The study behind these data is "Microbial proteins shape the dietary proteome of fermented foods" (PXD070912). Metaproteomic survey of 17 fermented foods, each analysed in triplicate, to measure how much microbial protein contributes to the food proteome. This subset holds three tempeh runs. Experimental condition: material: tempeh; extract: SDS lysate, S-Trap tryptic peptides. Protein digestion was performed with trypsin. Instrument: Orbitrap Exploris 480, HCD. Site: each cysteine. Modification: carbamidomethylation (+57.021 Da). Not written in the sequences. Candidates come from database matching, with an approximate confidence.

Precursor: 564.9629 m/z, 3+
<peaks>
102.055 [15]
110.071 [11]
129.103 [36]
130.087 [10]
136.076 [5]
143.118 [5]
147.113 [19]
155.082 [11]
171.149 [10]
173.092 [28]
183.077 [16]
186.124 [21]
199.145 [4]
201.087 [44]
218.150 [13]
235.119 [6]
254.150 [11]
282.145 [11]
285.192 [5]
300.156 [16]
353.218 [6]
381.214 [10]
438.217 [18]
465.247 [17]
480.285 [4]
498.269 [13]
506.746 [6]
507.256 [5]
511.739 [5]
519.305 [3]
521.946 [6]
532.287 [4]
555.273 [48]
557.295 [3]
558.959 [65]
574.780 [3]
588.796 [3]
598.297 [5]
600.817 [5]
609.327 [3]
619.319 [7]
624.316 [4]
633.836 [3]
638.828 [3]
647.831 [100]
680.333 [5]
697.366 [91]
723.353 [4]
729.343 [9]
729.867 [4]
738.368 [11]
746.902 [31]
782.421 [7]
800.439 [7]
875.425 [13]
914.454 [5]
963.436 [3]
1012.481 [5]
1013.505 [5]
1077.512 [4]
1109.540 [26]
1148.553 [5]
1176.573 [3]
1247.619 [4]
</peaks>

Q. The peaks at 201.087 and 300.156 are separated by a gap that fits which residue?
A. Between the peaks lies a gap of 99.069, matching valine (V), for which the residue mass is 99.068.

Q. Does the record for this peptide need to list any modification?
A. The answer is no.

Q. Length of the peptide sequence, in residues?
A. 15 residues long.

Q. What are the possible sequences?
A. EAVVGKPHHEEVYAK [firm]

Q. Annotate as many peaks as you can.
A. y11++ 647.831, y12++ 697.366, prec-H2O+++ 558.959, y9++ 555.273, b2 201.087, y1-H2O 129.103, y13++ 746.902, a2 173.092, y9 1109.540, int. GK 186.124, y1 147.113, y7++ 438.217, y12+++ 465.247, b3 300.156, b2-H2O 183.077, a1 102.055, y2 218.150, y13+++ 498.269, y7 875.425, imm(H) 110.071, b3-H2O 282.145, y6 738.368, y1-NH3 130.087, int. VV-CO 171.149, y3 381.214, b8-H2O 800.439, y14++ 782.421, y10++ 619.319, y8++ 506.746, int. PH 235.119, y14+++ 521.946, b11-H2O++ 598.297, imm(Y) 136.076, int. VGK 285.192, y8 1012.481, y4 480.285, int. VV 199.145, y5 609.327, y11-H2O++ 638.828